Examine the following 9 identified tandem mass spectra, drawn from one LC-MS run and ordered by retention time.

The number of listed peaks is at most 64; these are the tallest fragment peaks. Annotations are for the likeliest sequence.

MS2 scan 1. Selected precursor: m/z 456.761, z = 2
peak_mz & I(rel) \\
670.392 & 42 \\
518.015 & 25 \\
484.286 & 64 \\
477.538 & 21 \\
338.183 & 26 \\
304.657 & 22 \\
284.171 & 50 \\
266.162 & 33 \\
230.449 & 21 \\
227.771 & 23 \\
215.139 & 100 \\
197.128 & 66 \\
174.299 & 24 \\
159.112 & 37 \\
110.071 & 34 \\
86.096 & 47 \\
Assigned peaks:
y2: 284.171
y4: 484.286
y6: 670.392
y2-H2O: 266.162
a2: 215.139
internal SIH: 338.183
immonium L/I: 86.096
immonium H: 110.071
Match: ELSVSIHK
Probability correct: 0.90
Lower-ranked matches: none
Source protein: Malate dehydrogenase 1, peroxisomal (PMDH1, O82399)
Observed mass: 911.507 Da

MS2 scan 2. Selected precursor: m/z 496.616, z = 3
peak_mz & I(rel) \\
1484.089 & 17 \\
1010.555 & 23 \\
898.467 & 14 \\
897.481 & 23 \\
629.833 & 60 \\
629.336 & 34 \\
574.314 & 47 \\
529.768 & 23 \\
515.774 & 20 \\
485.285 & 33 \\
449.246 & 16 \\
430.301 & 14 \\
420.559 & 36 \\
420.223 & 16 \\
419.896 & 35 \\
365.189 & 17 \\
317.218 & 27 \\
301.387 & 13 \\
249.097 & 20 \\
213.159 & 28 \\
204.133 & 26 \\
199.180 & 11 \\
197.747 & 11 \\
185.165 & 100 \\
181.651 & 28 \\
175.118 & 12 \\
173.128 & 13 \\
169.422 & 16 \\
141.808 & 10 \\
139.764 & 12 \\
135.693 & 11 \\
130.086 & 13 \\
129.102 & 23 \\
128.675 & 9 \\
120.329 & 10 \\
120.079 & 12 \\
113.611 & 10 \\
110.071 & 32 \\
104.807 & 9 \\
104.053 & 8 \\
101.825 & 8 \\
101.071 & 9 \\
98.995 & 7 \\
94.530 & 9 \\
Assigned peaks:
y2: 204.133
y3: 317.218
y4: 430.301
y8: 897.481
y8²⁺: 449.246
y9: 1010.555
y10²⁺: 574.314
b2: 213.159
b9²⁺: 529.768
y1-H2O: 129.102
y1-NH3: 130.086
y11-H2O²⁺: 629.336
y11-NH3²⁺: 629.833
a2: 185.165
immonium Q: 101.071
immonium H: 110.071
Match: LVQHLSQDHLLGK
Probability correct: 0.99
Lower-ranked matches: none
Observed mass: 1486.826 Da

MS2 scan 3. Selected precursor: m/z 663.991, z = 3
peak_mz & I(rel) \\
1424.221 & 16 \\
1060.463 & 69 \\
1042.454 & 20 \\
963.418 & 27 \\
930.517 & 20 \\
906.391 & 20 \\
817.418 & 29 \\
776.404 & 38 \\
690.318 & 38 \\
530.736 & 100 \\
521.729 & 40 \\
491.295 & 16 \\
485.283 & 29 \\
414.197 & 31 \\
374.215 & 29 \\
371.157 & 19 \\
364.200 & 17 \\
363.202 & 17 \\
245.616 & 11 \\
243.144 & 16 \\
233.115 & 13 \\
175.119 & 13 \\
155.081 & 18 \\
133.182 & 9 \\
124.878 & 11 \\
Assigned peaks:
y1: 175.119
y3: 374.215
y6: 690.318
y8: 906.391
y9: 963.418
y10: 1060.463
y10²⁺: 530.736
b10: 817.418
y10-H2O: 1042.454
y10-H2O²⁺: 521.729
internal GP: 155.081
internal PPPA: 363.202
internal PGTD: 371.157
Match: VGPPPAPSGGLPGTDNSDQAR
Probability correct: 0.90
Lower-ranked matches: none
Observed mass: 1988.951 Da

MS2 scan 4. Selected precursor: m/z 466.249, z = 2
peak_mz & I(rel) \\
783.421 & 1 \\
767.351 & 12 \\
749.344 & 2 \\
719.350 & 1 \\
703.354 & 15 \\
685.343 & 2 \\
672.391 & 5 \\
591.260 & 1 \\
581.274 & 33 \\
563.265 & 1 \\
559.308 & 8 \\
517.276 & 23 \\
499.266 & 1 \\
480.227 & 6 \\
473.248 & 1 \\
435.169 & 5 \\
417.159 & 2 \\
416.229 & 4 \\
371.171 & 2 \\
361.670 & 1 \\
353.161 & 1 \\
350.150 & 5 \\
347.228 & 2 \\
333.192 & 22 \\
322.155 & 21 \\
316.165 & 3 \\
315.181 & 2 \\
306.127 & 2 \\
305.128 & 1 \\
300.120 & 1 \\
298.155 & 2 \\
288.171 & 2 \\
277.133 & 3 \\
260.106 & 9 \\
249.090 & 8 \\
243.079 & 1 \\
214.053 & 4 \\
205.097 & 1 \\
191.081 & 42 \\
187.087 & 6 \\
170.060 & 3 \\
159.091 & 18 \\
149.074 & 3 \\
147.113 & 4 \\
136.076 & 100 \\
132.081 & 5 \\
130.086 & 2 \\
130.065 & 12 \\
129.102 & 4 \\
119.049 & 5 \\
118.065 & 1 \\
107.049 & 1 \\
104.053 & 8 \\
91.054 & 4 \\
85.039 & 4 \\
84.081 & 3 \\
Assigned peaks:
y1: 147.113
y3: 347.228
y5: 559.308
y6: 672.391
b2: 260.106
y1-H2O: 129.102
y1-NH3: 130.086
y7-NH3: 783.421
b2-NH3: 243.079
immonium K-NH3: 84.081
immonium M: 104.053
Match: MQIPDSLK
Probability correct: 0.90
Lower-ranked matches: none
Observed mass: 930.483 Da

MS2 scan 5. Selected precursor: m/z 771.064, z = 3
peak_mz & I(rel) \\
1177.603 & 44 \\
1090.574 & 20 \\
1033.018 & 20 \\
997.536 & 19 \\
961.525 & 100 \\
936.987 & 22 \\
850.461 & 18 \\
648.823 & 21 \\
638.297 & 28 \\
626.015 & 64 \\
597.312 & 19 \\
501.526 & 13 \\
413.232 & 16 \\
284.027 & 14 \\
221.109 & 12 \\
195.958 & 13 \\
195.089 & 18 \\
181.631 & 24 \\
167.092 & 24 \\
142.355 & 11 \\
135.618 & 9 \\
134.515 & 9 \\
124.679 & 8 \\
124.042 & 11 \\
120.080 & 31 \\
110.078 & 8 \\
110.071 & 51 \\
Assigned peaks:
y4: 638.297
y7: 961.525
y8: 1090.574
y9: 1177.603
y18²⁺: 1033.018
b6: 597.312
b9: 850.461
b10: 997.536
y10-H2O²⁺: 648.823
internal GH-CO: 167.092
internal GH: 195.089
immonium H: 110.071
immonium F: 120.080
Match: FVGHGVGPVFHSEPLIYHYR
Probability correct: 0.90
Lower-ranked matches: none
Observed mass: 2310.170 Da

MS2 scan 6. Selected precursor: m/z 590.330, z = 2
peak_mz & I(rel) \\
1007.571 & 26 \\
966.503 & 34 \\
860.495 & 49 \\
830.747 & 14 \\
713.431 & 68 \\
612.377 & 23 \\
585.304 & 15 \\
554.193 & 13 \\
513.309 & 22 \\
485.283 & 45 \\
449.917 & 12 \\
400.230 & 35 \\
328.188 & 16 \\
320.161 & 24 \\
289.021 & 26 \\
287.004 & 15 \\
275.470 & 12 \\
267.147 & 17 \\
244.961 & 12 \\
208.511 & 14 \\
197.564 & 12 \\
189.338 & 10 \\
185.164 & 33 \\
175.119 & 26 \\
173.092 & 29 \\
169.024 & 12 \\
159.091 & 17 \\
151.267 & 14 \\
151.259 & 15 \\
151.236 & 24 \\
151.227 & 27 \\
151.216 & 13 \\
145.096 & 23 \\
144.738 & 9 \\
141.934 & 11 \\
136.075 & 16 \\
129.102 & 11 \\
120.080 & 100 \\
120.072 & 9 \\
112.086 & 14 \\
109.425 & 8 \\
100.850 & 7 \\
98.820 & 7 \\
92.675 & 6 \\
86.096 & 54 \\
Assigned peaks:
y1: 175.119
y3: 400.230
y4: 513.309
y5: 612.377
y6: 713.431
y7: 860.495
y8: 1007.571
b2: 173.092
b3: 320.161
a2: 145.096
immonium L/I: 86.096
immonium R-NH3: 112.086
immonium F: 120.080
Match: TAFFTVIPQR
Probability correct: 0.99
Lower-ranked matches: none
Observed mass: 1178.645 Da

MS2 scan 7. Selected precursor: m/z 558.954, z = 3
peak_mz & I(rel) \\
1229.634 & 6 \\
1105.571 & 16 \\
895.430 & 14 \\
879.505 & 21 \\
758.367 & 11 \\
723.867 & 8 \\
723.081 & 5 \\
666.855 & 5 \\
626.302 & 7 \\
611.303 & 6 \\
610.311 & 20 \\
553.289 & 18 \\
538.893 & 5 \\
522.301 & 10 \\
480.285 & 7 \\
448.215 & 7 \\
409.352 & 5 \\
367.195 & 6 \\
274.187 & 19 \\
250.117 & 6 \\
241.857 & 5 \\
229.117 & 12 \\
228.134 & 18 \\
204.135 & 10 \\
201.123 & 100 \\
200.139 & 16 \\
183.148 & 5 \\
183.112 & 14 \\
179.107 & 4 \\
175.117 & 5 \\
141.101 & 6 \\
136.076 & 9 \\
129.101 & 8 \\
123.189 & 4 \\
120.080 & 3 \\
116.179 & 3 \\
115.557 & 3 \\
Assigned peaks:
y2: 204.135
y3: 367.195
y4: 480.285
y6: 758.367
y7: 895.430
y7²⁺: 448.215
y9: 1105.571
y9²⁺: 553.289
y10²⁺: 610.311
y11²⁺: 666.855
y12²⁺: 723.867
b2: 229.117
y1-H2O: 129.101
a2: 201.123
internal LN-CO: 200.139
internal LN: 228.134
immonium Y: 136.076
Match: DLNINPLHYDLYGK
Probability correct: 0.99
Lower-ranked matches: none
Observed mass: 1673.840 Da

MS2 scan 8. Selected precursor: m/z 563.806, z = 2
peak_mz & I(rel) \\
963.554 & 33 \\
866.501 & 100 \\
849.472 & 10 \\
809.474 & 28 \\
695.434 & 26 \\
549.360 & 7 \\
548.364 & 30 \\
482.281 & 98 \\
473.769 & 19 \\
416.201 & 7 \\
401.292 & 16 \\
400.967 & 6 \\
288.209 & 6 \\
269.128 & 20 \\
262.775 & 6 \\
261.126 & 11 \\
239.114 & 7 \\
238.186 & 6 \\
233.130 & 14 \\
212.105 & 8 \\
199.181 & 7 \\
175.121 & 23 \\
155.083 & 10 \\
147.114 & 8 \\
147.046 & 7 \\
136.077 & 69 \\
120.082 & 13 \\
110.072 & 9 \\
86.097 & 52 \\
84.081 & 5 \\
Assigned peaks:
y1: 175.121
y2: 288.209
y3: 401.292
y4: 548.364
y5: 695.434
y6: 809.474
y7: 866.501
y8: 963.554
y8²⁺: 482.281
b2: 261.126
y7-NH3: 849.472
y8-NH3²⁺: 473.769
a2: 233.130
internal PG: 155.083
internal PGN: 269.128
internal PGNF: 416.201
immonium L/I: 86.097
immonium F: 120.082
immonium Y: 136.077
Match: YPGNFFLLR
Probability correct: 0.99
Lower-ranked matches: none
Observed mass: 1125.597 Da

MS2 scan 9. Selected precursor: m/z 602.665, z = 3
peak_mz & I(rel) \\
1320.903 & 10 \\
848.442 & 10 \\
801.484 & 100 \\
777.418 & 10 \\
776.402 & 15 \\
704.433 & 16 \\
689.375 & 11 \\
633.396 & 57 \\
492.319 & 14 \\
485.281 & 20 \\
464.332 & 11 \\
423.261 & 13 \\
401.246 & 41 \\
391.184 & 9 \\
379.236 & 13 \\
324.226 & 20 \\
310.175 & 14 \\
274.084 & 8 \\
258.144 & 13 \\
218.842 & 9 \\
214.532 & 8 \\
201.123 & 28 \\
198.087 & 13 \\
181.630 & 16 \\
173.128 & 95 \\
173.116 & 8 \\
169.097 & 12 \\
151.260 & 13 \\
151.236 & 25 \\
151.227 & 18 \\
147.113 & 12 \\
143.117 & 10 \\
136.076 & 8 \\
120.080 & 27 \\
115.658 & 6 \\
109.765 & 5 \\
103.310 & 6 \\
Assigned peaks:
y1: 147.113
y2: 310.175
y3: 423.261
y5: 633.396
y6: 704.433
y7: 801.484
y7²⁺: 401.246
b2: 201.123
b3: 258.144
a2: 173.128
internal AP: 169.097
internal PLL: 324.226
internal PAPL: 379.236
internal PAPLL: 492.319
immonium F: 120.080
immonium Y: 136.076
Match: SIGINSFGASAPAPLLYK
Probability correct: 0.99
Lower-ranked matches: none
Observed mass: 1804.973 Da

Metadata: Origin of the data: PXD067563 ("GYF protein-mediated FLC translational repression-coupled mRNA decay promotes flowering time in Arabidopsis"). This one is from Arabidopsis thaliana. GFP-Trap immunoprecipitation followed by mass spectrometry was used to identify proteins interacting with the GYF1 protein, which regulates FLC mRNA decay and translation and thereby flowering time in Arabidopsis. One-week-old gyf-1 seedlings complemented with pGYF1-GYF1-GFP were compared with wild-type seedlings lacking the GFP fusion, which served as a background control. Experimental condition: material: seedlings; time: 1 week old; genotype: wild type; treatment: GFP-Trap pull-down; extract: GFP-Trap immunoprecipitate, on-bead digest. The digestion used trypsin. Mass spectrometer: Orbitrap Eclipse. Fragmentation method: HCD.